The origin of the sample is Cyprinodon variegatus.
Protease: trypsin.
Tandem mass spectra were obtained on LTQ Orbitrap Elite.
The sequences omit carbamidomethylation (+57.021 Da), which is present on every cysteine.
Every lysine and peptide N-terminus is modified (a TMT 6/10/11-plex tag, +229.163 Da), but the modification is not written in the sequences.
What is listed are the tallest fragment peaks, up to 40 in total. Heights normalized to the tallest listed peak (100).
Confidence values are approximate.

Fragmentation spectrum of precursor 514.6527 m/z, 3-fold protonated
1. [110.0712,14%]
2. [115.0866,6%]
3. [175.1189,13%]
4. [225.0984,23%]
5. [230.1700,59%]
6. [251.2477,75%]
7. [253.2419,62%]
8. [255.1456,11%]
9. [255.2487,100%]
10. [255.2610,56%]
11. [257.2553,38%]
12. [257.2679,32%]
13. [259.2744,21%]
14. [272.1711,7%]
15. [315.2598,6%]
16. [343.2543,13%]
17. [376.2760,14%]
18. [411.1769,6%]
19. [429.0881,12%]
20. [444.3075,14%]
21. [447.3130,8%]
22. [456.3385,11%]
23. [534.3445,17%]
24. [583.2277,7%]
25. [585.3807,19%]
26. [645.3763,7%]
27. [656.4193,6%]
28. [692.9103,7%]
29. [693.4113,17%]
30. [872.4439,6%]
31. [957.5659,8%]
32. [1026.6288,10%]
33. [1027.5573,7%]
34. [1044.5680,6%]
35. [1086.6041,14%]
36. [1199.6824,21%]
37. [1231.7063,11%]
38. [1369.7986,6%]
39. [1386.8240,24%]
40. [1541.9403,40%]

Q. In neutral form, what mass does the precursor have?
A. 1540.936 Da; that is (m/z − 1.00728) times 3.

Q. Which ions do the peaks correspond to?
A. y1 +R (175.1189), y2 +P (272.1711), y6 (957.5659), y7 +E (1086.6041), y8 +I (1199.6824), b1 +L (343.2543), b2 +I (456.3385), b3 +E (585.3807), b4 +A (656.4193), y2-NH3 (255.1456), a1 (315.2598), precursor (1541.9403), tag ion (230.1700)

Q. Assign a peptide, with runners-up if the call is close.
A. LIEAQEKPR
ID confidence: confident

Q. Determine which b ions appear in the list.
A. b1, b2, b3 and b4.

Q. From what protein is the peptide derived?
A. Spectrin beta, non-erythrocytic 1 (A0A3Q2FLU7), residues 1810 to 1818; it is shared, with other genes numbering 1.

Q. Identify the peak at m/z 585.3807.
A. Assignment for m/z 585.3807: b3, i.e. the first 3 residues (LIE), charge 1+.

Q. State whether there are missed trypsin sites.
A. Count: 0.